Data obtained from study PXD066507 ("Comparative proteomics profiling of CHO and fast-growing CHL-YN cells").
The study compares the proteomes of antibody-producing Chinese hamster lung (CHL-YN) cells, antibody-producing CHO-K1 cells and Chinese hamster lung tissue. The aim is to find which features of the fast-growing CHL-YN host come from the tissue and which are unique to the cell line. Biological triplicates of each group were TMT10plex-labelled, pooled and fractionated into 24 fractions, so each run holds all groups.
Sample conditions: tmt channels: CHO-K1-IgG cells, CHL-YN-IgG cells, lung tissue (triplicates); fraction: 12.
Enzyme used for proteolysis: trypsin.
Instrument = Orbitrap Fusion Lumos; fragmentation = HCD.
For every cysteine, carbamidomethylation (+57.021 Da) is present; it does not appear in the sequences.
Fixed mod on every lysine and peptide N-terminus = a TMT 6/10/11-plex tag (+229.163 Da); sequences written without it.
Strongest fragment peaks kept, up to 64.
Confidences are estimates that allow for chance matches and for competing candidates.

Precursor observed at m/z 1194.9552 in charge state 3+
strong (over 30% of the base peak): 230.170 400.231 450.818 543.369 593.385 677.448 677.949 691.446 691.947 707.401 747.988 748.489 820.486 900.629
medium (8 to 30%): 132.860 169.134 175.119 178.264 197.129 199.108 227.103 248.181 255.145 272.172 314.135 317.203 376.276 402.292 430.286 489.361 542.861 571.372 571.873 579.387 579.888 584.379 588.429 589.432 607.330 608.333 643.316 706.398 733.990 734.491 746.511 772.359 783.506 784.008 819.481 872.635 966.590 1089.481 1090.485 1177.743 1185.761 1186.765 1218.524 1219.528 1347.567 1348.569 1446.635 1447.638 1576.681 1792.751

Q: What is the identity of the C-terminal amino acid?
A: R, that is, arginine.

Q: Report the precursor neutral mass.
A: It is 3581.844 Da, since (m/z − 1.00728) × 3 gives that value.

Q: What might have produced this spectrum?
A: SILKPSTPVLAPESEEVEESTEEQDGAPR (0.99)

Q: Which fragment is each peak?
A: 175.119 = y_1+, 272.172 = y_2+, 400.231 = y_4+, 643.316 = y_6+, 772.359 = y_7+, 1089.481 = y_10+, 1218.524 = y_11+, 1347.567 = y_12+, 1446.635 = y_13+, 317.203 = b_1+, 430.286 = b_2+, 543.369 = b_3+, 900.629 = b_4+, 450.818 = b_4++, 542.861 = b_6++, 1185.761 = b_7+, 593.385 = b_7++, 691.446 = b_9++, 747.988 = b_10++, 783.506 = b_11++, 255.145 = y_2-NH3+, 584.379 = b_7-H2O++, 402.292 = a_2+, 872.635 = a_4+, 169.134 = internal PV-CO, 197.129 = internal PV, 199.108 = internal TP, 227.103 = internal PE, 314.135 = internal PES, 230.170 = intact tag, 691.947 = b_9++ iso1, 748.489 = b_10++ iso1, 784.008 = b_11++ iso1, 1090.485 = y_10+ iso1, 1186.765 = b_7+ iso1, 1219.528 = y_11+ iso1, 1348.569 = y_12+ iso1, 1447.638 = y_13+ iso1

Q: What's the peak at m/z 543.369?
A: You are looking at b_3+ at m/z 543.369, which corresponds to the first 3 residues (SIL), charge 1+.

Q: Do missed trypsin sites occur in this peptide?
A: Count: 0.